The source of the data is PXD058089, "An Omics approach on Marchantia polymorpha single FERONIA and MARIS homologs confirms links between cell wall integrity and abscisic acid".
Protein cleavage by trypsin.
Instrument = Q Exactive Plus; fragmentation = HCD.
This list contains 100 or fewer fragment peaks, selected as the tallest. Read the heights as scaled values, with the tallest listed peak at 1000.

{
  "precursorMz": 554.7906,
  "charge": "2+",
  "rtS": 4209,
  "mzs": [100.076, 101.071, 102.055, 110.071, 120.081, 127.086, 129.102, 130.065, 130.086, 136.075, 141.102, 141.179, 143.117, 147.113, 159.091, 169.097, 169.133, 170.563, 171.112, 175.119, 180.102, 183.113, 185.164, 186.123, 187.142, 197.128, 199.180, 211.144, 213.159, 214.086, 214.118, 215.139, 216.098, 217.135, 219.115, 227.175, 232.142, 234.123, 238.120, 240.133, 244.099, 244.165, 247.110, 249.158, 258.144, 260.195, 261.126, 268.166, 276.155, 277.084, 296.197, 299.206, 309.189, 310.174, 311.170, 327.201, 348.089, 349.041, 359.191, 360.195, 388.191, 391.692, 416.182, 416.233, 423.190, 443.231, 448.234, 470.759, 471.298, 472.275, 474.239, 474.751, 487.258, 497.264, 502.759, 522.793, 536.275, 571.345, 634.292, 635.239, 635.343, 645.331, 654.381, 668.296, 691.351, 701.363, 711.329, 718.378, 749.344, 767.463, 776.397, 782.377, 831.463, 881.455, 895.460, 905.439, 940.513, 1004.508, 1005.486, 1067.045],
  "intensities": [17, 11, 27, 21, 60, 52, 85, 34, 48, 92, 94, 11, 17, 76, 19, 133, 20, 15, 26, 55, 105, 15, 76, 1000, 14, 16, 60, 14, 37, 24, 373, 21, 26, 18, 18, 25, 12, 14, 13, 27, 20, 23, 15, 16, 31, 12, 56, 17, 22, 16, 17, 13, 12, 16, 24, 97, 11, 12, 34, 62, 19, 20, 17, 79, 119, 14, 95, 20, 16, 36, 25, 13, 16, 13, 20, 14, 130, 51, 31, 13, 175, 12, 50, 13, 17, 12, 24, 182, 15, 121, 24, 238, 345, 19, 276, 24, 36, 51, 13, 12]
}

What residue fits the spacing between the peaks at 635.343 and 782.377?
For a gap of 147.034, the match is methionine (M) with oxidation, with residue mass 147.035.

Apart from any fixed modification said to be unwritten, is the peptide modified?
Yes, the peptide carries oxidation on M4 and oxidation on M7.

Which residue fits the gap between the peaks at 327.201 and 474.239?
The step is 147.038; methionine (M) with oxidation has residue mass 147.035 and matches it.

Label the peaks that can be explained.
147.113 y1 +K, 276.155 y2 +E, 423.190 y3 +M(+15.99), 536.275 y4 +L, 635.343 y5 +V, 782.377 y6 +M(+15.99), 391.692 y6^2+, 895.460 y7 +L, 448.234 y7^2+, 214.118 b2 +NV, 327.201 b3 +L, 474.239 b4 +M(+15.99), 129.102 y1-18, 130.086 y1-17, 258.144 y2-18, 359.191 y3-64, 472.275 y4-64, 571.345 y5-64, 718.378 y6-64, 831.463 y7-64, 416.233 y7-64^2+, 309.189 b3-18, 310.174 b3-17, 186.123 a2, 299.206 a3, 522.793 p-64^2+, 185.164 int. VL-28, 213.159 int. VL, 219.115 int. M(+15.99)V-28, 247.110 int. M(+15.99)V, 261.126 int. LM(+15.99), 277.084 int. M(+15.99)E, 360.195 int. VLM(+15.99), 102.055 imm(E)

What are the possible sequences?
NVLM(+15.99)VLM(+15.99)EK 0.99

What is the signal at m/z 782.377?
m/z 782.377, ion y6, the last 6 residues (MVLMEK), charge 1+.